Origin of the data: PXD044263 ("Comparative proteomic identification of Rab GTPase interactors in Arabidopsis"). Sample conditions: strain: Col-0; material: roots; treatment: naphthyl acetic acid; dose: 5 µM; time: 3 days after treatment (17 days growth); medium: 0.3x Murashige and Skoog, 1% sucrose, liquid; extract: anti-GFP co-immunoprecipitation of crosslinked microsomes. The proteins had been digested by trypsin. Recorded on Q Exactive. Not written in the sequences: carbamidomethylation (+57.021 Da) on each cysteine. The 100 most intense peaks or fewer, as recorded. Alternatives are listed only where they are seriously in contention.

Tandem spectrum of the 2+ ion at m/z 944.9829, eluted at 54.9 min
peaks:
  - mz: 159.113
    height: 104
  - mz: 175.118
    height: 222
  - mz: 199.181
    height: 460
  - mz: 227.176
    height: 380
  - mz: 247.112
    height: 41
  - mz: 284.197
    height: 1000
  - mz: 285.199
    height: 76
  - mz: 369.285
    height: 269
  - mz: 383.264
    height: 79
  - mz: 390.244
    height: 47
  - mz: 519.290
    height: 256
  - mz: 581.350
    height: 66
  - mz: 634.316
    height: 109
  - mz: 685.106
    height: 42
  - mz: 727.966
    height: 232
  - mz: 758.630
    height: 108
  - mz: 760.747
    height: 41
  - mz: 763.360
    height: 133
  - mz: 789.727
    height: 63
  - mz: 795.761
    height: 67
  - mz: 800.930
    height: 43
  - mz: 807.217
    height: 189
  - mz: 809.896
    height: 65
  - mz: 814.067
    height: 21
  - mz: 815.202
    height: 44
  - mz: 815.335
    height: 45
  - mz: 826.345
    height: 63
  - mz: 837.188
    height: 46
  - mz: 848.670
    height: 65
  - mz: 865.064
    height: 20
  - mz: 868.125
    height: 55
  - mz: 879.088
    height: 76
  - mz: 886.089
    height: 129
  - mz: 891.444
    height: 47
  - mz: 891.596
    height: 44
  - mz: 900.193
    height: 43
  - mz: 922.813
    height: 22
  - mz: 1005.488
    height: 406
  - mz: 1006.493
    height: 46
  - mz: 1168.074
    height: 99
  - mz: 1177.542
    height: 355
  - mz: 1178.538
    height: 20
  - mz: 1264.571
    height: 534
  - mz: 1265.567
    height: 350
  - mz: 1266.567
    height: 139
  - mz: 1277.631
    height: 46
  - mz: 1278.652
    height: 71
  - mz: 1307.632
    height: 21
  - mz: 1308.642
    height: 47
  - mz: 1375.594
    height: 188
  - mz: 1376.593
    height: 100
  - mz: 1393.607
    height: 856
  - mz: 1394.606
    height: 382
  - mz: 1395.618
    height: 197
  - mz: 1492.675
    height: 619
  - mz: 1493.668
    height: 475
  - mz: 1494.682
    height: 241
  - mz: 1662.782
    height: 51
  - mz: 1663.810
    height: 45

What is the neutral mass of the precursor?
1887.951 Da, obtained as 2 × (m/z − 1.00728).

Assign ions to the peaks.
284.197 b3, 1393.607 y12, 1492.675 y13, 1264.571 y11, 1493.668 y13 M+1, 199.181 a2, 1005.488 y8, 1394.606 y12 M+1, 227.176 b2, 1177.542 y10, 1265.567 y11 M+1, 519.290 y4, 1494.682 y13 M+2, 175.118 y1, 1395.618 y12 M+2, 1375.594 y12-H2O, 1266.567 y11 M+2, 763.360 y6, 634.316 y5, 1376.593 y12-H2O M+1, 383.264 int. LGIV, 285.199 b3 M+1, 1662.782 y15, 390.244 y3, 1006.493 y8 M+1, 1178.538 y10 M+1

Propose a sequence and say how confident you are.
ILGIVESGDIEEDESKR (firm, 99%)

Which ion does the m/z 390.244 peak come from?
m/z 390.244 = y3; the last 3 residues (SKR), charge 1+.

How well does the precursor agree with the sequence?
Error in ppm: +4.6 (calculated m/z 944.9786).

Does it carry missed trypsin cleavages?
The number of missed sites is 1: after K16.